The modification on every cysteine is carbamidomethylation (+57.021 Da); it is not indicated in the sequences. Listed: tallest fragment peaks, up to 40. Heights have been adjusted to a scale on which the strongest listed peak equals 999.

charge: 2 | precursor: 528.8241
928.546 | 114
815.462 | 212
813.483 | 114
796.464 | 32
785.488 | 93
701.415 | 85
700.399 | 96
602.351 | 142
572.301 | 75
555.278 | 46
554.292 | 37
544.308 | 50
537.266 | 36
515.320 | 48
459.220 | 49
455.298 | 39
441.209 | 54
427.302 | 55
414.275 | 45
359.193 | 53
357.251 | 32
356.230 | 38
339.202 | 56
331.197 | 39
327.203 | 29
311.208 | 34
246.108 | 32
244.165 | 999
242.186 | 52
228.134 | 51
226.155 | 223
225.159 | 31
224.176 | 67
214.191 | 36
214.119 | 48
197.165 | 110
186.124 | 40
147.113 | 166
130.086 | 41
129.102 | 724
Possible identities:
1. KLNVSTGLPK (confident, 99%)
PTMs: none
Intensity explained: 88%
Annotation:
129.102: y1-H2O
130.086: y1-NH3
147.113: y1
186.124: int. NV-CO
214.119: int. NV
214.191: a2
224.176: b2-H2O
225.159: b2-NH3
226.155: y2-H2O
228.134: int. LN
242.186: b2
244.165: y2
246.108: int. STG
327.203: int. LNV
339.202: b3-NH3
356.230: b3
357.251: y3
359.193: int. STGL
414.275: y4
427.302: a4
455.298: b4
515.320: y5
602.351: y6
700.399: b7
701.415: y7
785.488: a8
796.464: b8-NH3
813.483: b8
815.462: y8
928.546: y9

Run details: Fragmentation = HCD. The peptides are synthetic standards.